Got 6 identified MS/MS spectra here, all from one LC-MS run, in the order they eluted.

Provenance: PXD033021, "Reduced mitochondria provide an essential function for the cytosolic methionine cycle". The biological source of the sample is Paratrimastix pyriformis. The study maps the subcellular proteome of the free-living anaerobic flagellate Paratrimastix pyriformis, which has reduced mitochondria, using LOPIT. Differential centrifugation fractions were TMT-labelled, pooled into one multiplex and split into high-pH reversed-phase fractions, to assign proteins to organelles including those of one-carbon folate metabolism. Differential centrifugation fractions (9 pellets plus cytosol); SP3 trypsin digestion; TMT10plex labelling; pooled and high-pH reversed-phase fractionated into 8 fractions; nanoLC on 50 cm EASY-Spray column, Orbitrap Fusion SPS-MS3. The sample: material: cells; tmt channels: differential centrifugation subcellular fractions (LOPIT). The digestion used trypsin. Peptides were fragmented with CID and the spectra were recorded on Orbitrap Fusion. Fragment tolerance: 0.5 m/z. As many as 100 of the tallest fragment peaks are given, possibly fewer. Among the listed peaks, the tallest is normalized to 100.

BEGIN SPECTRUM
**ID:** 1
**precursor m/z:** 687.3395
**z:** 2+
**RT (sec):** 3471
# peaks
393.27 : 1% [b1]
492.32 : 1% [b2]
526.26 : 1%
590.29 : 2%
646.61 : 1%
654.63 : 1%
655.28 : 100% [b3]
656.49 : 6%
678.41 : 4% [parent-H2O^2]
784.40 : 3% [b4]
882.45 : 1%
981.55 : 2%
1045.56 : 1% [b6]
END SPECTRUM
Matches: {"[TMT6plex]-YVYENM[Oxidation]PGR": 0.99}
Molecular formula: C58[13C]4H93N14[15N]O18S; Bond coverage: 5 of 8; Species: Paratrimastix pyriformis

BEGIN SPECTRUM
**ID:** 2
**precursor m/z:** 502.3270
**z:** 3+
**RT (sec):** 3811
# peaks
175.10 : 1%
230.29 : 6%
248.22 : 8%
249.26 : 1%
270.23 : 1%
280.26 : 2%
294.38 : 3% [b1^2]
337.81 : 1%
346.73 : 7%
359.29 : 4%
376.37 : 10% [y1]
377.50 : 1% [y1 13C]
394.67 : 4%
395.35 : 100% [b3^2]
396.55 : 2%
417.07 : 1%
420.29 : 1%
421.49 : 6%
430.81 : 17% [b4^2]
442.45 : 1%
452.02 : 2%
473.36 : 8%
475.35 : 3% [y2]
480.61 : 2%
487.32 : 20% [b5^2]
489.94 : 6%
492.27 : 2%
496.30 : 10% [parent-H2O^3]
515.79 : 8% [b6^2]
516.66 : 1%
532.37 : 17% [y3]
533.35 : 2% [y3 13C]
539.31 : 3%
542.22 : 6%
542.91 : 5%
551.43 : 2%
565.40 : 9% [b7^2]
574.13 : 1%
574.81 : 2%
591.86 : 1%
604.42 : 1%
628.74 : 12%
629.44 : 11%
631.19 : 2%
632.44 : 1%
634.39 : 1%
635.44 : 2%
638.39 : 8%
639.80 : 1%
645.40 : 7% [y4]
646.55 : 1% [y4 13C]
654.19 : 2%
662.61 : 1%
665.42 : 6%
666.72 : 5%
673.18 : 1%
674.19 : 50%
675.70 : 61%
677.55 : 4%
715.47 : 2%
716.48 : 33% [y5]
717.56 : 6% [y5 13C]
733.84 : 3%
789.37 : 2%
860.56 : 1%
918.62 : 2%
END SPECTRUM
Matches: {"[TMT6plex]-K[TMT6plex]SDALGVK[TMT6plex]": 0.99}
Molecular formula: C59[13C]12H124N13[15N]3O18; Bond coverage: 6 of 7; Species: Paratrimastix pyriformis

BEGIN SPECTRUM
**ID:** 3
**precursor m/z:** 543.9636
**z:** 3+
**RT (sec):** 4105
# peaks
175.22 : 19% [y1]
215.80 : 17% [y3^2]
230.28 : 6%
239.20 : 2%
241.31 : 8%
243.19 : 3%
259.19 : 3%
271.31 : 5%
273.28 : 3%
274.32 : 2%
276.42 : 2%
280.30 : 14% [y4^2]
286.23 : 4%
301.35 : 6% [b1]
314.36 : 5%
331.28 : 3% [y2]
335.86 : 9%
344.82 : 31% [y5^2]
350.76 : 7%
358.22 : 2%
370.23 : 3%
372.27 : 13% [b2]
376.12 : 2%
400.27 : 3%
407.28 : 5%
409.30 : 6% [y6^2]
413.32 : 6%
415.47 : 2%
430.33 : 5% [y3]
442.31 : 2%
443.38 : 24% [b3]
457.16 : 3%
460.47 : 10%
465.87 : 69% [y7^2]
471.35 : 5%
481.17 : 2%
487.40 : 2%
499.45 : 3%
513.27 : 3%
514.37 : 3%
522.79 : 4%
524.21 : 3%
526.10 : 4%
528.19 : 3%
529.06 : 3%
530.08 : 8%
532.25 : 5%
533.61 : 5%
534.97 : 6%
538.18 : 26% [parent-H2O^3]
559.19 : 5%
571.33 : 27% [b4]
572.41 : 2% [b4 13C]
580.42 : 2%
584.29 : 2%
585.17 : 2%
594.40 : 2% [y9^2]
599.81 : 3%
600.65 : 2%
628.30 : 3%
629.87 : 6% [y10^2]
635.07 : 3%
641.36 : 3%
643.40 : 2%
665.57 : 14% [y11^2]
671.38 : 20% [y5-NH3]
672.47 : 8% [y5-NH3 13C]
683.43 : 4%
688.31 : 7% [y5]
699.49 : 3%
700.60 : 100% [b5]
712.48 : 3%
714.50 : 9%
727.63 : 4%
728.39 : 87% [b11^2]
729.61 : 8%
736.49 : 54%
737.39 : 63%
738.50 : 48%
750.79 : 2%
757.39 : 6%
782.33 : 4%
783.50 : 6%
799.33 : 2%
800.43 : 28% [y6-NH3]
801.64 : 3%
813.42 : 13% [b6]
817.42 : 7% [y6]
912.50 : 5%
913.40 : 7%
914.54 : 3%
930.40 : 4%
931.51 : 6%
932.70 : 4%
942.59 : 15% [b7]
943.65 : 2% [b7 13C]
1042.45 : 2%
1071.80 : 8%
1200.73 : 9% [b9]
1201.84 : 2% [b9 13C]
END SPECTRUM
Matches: {"[TMT6plex]-AAAQEIEEEVRR": 0.99}
Molecular formula: C65[13C]4H117N20[15N]O24; Bond coverage: 11 of 11; Species: Paratrimastix pyriformis

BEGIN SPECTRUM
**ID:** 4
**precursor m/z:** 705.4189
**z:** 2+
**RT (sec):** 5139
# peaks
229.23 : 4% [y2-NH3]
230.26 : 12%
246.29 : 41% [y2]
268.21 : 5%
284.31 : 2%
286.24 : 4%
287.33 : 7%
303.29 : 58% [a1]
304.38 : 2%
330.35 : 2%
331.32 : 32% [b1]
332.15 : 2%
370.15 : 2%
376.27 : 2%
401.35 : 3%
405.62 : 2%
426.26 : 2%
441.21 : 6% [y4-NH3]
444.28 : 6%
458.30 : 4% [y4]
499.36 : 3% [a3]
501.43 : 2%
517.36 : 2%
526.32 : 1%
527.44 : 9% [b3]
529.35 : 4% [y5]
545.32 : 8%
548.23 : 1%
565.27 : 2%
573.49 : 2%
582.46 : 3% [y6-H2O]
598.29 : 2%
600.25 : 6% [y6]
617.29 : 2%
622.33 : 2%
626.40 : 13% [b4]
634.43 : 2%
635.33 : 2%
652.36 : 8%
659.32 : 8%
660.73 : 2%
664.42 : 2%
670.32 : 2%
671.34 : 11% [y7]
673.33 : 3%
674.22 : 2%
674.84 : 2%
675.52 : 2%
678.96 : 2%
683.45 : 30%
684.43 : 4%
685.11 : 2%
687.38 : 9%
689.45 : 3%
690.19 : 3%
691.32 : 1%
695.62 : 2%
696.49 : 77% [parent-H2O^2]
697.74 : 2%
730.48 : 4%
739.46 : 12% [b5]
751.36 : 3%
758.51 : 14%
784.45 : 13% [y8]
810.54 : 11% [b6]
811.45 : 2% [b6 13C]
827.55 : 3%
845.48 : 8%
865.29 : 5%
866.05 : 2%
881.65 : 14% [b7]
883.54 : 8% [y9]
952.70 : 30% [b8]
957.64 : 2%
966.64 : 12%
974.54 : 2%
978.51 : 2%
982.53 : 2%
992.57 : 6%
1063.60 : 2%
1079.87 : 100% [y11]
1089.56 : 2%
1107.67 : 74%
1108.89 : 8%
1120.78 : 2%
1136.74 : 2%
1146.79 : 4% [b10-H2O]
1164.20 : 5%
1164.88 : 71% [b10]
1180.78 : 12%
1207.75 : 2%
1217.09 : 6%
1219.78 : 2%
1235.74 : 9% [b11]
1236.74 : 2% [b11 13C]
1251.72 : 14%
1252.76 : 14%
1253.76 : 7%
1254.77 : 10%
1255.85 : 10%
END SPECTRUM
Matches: {"[TMT6plex]-TPVVIAAAPDAR": 0.99}
Molecular formula: C60[13C]4H109N16[15N]O18; Bond coverage: 9 of 11

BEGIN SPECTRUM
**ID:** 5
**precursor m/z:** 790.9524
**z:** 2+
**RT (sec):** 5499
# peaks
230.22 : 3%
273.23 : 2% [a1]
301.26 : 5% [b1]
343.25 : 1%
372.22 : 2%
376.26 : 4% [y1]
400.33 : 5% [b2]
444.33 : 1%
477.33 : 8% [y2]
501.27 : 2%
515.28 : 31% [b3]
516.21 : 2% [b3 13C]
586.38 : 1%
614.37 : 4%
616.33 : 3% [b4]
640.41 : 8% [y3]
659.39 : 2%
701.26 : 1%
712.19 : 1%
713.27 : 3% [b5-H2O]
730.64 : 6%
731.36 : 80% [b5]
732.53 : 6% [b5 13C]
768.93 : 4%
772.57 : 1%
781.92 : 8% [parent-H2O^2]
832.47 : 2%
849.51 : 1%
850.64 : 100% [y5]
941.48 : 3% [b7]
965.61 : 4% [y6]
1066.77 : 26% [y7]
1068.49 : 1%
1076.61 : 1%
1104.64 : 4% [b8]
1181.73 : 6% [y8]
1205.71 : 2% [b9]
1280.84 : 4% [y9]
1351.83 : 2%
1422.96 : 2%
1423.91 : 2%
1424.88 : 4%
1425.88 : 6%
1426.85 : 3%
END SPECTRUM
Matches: {"[TMT6plex]-AVDTDPLYTK[TMT6plex]": 0.99}
Molecular formula: C66[13C]8H119N13[15N]2O22; Bond coverage: 8 of 9; Species: Paratrimastix pyriformis

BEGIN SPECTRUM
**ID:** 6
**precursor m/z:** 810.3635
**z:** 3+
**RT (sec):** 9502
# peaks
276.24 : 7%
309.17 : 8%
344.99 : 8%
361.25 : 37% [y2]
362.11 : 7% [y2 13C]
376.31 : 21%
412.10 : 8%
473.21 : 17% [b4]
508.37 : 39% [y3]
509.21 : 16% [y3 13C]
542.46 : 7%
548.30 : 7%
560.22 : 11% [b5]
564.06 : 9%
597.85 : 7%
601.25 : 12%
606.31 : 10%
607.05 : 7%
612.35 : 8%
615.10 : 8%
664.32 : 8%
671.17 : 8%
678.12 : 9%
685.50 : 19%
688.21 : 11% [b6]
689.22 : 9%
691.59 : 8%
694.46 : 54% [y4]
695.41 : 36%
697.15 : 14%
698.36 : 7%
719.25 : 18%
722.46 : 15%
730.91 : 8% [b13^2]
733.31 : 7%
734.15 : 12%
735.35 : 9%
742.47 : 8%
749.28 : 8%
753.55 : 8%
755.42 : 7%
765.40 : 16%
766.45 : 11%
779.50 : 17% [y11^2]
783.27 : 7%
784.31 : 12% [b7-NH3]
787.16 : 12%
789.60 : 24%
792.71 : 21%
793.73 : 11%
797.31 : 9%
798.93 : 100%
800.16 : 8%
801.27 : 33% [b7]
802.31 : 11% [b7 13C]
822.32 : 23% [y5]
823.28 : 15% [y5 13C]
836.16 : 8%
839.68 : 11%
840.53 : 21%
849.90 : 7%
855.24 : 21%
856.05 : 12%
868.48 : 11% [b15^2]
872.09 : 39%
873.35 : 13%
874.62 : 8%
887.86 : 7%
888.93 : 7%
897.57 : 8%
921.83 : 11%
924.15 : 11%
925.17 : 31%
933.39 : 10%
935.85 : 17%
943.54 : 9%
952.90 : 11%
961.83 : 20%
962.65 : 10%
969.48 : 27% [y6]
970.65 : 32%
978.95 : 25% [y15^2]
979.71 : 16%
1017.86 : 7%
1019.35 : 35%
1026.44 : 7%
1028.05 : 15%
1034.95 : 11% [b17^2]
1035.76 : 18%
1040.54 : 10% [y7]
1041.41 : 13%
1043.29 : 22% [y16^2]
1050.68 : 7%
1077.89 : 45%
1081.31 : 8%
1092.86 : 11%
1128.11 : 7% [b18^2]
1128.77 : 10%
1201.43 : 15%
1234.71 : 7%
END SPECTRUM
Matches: {"[Acetyl]-SSQQSQIADNQC[Carbamidomethyl]AFQWFWR": 0.99}
Molecular formula: C107H149N31O33S; Bond coverage: 13 of 18; Species: Paratrimastix pyriformis